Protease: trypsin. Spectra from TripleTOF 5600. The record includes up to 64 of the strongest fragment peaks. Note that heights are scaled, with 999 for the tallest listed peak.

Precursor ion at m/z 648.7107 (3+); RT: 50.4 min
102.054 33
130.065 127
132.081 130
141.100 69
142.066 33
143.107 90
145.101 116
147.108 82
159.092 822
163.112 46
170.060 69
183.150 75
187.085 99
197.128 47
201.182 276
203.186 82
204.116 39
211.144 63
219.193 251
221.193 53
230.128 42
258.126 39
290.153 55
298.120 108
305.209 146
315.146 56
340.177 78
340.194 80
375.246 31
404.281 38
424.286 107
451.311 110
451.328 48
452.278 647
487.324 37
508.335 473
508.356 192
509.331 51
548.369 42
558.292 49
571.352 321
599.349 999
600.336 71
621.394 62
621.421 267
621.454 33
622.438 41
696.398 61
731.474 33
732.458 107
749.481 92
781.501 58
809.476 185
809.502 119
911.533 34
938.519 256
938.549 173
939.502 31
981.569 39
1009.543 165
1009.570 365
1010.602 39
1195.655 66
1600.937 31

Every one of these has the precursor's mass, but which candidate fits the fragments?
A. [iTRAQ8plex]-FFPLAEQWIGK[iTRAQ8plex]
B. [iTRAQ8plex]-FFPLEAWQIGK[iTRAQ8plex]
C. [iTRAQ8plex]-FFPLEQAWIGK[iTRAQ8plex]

The answer is [iTRAQ8plex]-FFPLEAWQIGK[iTRAQ8plex], option B. Per candidate, the matched b and y ions number 8 for A, 12 for B and 8 for C.

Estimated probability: 99%
Ion assignments:
mz,ion
102.05,immonium E
159.09,immonium W
183.15,internal-PL-CO
211.14,internal-PL
305.21,whole tag
315.15,internal-WQ
375.25,y4++
424.29,a1
451.31,y1
452.28,b1
508.34,y2
571.35,a2
599.35,b2
621.42,y3
696.40,b3
732.46,y4-NH3
749.48,y4
809.48,b4
938.52,b5
981.57,a6
1009.57,b6
1195.66,b7